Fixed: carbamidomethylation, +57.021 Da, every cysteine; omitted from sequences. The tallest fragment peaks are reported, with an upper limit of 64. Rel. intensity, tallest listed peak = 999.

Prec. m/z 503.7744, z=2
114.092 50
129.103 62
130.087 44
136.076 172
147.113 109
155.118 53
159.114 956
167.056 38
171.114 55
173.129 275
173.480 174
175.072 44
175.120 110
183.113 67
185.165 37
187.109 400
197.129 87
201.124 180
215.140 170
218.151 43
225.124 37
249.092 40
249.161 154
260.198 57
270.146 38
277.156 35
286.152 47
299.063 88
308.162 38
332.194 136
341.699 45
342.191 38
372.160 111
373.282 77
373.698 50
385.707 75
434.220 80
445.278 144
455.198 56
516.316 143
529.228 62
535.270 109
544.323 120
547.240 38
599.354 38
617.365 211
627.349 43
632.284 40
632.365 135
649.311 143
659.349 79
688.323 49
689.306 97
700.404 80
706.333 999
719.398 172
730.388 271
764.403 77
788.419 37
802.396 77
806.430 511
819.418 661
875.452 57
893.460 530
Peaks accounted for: y9+ = 893.460; y8+ = 806.430; a2+ = 173.129; b2+ = 201.124; y7+ = 719.398; y6+ = 632.365; y1+ = 147.113; y3+ = 373.282; b2-H2O+ = 183.113; y1-H2O+ = 129.103; y2+ = 260.198; y9-H2O+ = 875.452; y1-NH3+ = 130.087; b3-H2O+ = 270.146; y8-H2O+ = 788.419
Putative peptide: LSSSSGDLLK
Certainty: 0.99
Modifications: none
Elemental formula: C42H75N11O17
Calculated mass: 1005.5342 Da
Precursor mass error: +0.0 ppm
Explained intensity: 25%
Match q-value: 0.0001
Residues whose order the peaks leave open: S5-D7
Likely interfering peptide: SVIGNTMQR, 2+, precursor 503.26. Ions: y1+ = 175.120; b2+ = 187.109; y3+ = 434.220; y4+ = 535.270; y5+ = 649.311; y6+ = 706.333; y7+ = 819.418

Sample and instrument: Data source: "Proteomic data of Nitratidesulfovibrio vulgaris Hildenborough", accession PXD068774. The analysed material came from Nitratidesulfovibrio vulgaris str. Hildenborough. Sample conditions: strain: Hildenborough DSM 644; material: whole cell pellet; treatment: no sulfamethoxazole; dose: 0 µM; medium: hydrogen, acetate, sulfate; time: day 31, late stationary phase; extract: tryptic digest of crude extract. The digest was prepared with trypsin. Note that the data were acquired on Orbitrap Fusion with HCD fragmentation.